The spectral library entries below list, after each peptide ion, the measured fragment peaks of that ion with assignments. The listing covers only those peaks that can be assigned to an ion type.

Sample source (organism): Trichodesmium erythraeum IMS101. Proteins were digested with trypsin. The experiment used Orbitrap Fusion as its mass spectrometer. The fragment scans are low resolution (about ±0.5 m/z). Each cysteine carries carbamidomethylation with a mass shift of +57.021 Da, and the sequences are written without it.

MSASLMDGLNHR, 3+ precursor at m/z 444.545
158.12;8 (y1-NH3)
175.14;55 (y1)
191.13;20 (a2)
219.13;13 (b2)
272.07;14 (b3-H2O)
312.24;14 (y2)
409.20;11 (y3-NH3)
426.16;21 (y3)
539.22;10 (y4)
596.30;100 (y5)
597.34;37 (y5 iso1)
694.26;14 (y6-NH3)
695.33;8 (y6-NH3 iso1)
711.30;78 (y6)
712.30;36 (y6 iso1)
825.35;12 (y7-NH3)
842.34;59 (y7)
955.37;9 (y8)
1042.48;9 (y9)
Confidence: 0.99

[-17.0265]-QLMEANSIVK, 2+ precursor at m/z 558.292
129.12;51 (y1-H2O)
147.09;49 (y1)
197.11;32 (a2)
246.21;41 (y2)
356.12;48 (b3)
549.28;22 (parent-H2O^2)
631.35;87 (y6)
632.34;25 (y6 iso1)
760.38;100 (y7)
761.47;26 (y7 iso1)
Confidence: 0.98